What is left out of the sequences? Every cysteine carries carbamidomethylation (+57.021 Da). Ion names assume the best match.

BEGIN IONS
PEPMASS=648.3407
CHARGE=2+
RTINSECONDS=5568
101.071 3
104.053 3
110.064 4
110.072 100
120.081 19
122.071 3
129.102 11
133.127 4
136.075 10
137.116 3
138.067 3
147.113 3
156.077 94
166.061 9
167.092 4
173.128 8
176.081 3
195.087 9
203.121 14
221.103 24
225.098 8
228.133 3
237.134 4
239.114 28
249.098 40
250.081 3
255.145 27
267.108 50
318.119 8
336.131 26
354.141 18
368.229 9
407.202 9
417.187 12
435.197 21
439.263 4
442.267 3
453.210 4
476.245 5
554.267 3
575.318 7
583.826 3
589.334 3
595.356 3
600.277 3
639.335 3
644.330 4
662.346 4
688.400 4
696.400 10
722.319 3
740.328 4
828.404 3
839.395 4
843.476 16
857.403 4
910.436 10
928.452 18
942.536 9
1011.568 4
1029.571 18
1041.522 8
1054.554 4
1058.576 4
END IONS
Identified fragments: 156.08 -> y1, 255.15 -> y2, 368.23 -> y3, 439.26 -> y4, 595.36 -> y6, 696.40 -> y7, 843.48 -> y8, 942.54 -> y9, 1029.57 -> y10, 267.11 -> b2, 354.14 -> b3, 453.21 -> b4, 600.28 -> b5, 928.45 -> b9, 138.07 -> y1-H2O, 237.13 -> y2-H2O, 1011.57 -> y10-H2O, 249.10 -> b2-H2O, 336.13 -> b3-H2O, 435.20 -> b4-H2O, 740.33 -> b7-H2O, 839.40 -> b8-H2O, 910.44 -> b9-H2O, 239.11 -> a2, 639.34 -> p-H2O++, 225.10 -> internal HS, 228.13 -> internal GVA, 110.07 -> imm. H, 120.08 -> imm. F
Matches:
1) EHSVFTGVAIVH, high, 99%
Modified residues: none; Precursor mass error: -0.1 ppm; Cleavages seen: 9 of 11; Protein match: Probable bifunctional dTTP/UTP pyrophosphatase/methyltransferase protein (ASMTL, O95671); Precursor neutral mass: 1294.667 Da; Stretches of unproven order: E1-H2, G7-V8

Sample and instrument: Species sampled: Homo sapiens. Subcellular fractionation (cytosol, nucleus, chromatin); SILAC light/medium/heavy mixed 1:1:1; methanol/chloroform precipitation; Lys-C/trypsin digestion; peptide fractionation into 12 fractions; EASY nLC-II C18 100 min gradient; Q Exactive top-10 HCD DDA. Sample conditions: material: cultured cells; method: SILAC triplex (light, medium, heavy), Q Exactive HCD DDA; mixed cell types: embryonic stem cells, embryonic stem cell-derived MSC, bone marrow-derived MSC; extract: cytosolic protein fraction; fraction: 7. Ions fragmented via HCD.